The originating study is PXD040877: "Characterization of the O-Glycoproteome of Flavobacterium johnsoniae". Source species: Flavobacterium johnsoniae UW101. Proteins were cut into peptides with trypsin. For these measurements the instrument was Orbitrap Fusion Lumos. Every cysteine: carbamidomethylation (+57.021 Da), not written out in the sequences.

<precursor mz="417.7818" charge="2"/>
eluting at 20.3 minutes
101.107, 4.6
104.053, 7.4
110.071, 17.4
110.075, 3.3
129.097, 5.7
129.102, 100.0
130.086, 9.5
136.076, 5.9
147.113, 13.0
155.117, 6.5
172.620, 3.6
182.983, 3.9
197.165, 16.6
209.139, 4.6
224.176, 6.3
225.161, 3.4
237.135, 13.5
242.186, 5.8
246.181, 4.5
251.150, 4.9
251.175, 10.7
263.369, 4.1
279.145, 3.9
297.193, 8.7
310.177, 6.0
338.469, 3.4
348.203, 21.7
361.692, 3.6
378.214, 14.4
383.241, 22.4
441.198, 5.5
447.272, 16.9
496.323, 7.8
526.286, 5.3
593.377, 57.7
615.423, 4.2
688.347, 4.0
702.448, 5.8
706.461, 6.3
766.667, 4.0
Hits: {"KIPLHVK": "99%"}
Molecular formula: C40H71N11O8
Error: +0.4 ppm
Share of listed intensity explained: 67%
From protein: Secretion system C-terminal sorting domain-containing protein (Fjoh_3296, A5FEQ3)
Residues: 439-445
Order not fixed by the main ion series: none
Peak labels: y1 (147.113); y2 (246.181); y3 (383.241); y4 (496.323); y5 (593.377); y5^2 (297.193); y6 (706.461); b2 (242.186); y1-H2O (129.102); y1-NH3 (130.086); b2-H2O (224.176); b2-NH3 (225.161); a1 (101.107); internal PLH (348.203); internal PLHV (447.272); immonium H (110.071)